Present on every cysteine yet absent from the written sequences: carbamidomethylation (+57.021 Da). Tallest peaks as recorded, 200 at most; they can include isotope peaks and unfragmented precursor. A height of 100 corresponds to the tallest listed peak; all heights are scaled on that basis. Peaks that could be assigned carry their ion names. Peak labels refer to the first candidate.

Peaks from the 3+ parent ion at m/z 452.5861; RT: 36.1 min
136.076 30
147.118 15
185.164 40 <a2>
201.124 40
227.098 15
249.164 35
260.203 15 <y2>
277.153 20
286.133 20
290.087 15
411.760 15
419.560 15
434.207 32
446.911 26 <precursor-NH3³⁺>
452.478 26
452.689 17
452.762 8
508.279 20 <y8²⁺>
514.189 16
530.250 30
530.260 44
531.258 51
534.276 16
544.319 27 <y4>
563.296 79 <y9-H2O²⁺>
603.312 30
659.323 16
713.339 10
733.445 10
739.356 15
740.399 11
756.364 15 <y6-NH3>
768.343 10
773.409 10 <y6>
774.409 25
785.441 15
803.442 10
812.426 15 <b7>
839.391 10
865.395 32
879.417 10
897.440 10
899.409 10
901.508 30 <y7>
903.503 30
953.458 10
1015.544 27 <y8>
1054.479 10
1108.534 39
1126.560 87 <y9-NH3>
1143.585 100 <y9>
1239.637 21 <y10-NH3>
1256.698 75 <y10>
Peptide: VLQNKNDFHLK
P(correct): 98%
Formula: C61H98N18O17
Calculated mass: 1354.7357 Da
Mass error: +0.5 ppm
Matched intensity: 43%
Cleavages seen: 7 of 10
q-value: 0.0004
Source protein: Carboxypeptidase (D915_001069, A0A4E0RK57)

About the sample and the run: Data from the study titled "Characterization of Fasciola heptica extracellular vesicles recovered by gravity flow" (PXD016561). The sample was prepared from Fasciola hepatica. The sample was digested using trypsin.